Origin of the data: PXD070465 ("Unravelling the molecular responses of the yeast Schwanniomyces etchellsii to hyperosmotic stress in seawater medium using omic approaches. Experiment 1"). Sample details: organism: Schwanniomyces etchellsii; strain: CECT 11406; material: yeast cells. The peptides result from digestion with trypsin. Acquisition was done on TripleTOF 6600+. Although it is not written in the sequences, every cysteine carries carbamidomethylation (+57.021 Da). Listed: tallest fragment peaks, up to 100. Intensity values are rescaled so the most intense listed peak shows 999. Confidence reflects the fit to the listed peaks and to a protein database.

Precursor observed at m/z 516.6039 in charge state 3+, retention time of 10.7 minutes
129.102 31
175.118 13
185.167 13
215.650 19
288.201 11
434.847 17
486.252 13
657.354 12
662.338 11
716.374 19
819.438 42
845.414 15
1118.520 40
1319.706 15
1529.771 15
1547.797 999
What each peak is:
mz,ion
175.118,y1
215.650,y3++
716.374,b6
845.414,b7
1118.520,b10
1547.797,precursor
Plausible peptides:
- LRTDVMESADVRR, high
Elemental formula: C62H110N22O22S; Monoisotopic mass: 1546.7886 Da; Precursor mass error: +0.8 ppm; Order taken from the database: L1-M6, S8-D10, V11-R12